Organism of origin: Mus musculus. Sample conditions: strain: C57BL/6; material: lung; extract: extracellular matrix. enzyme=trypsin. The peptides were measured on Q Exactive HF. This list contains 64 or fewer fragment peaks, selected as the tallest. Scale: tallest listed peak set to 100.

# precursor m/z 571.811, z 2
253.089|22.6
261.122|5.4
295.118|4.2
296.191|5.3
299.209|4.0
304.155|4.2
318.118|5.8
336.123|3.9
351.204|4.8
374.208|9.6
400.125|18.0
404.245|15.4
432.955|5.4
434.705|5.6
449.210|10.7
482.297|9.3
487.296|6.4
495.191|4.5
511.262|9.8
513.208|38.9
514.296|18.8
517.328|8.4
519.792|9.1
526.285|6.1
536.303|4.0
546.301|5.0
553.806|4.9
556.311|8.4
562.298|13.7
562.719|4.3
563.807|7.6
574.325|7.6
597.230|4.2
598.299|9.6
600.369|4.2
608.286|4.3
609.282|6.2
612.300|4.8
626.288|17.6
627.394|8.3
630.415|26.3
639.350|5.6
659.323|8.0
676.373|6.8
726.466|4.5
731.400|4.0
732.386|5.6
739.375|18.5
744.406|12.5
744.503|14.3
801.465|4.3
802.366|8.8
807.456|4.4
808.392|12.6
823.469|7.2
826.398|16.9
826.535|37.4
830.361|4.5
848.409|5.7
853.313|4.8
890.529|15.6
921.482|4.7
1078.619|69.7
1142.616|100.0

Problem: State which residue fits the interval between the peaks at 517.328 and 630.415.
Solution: Peak-to-peak difference 113.087; matches leucine or isoleucine (L/I), residue mass 113.084.

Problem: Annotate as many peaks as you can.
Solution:
253.089 b2
374.208 internal M(ox)IL
400.125 b3
404.245 y4
449.210 b4-CH4SO
482.297 y9-CH4SO^2
495.191 b4-H2O
511.262 internal HM(ox)IL
513.208 b4
514.296 y9^2
517.328 y5
598.299 a5
608.286 b5-H2O
626.288 b5
630.415 y6
726.466 y7-NH3
739.375 b6
808.392 b7-H2O
826.398 b7
826.535 y8-CH4SO
890.529 y8
921.482 b8-H2O
1142.616 precursor

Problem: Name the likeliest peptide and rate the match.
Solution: {"DHM(ox)ILISIGK": 0.99}

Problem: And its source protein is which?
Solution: Laminin subunit alpha-3 (Lama3, Q61789), residues 2675 to 2684.

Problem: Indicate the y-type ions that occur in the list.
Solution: y4, y5, y6, y8 and y9.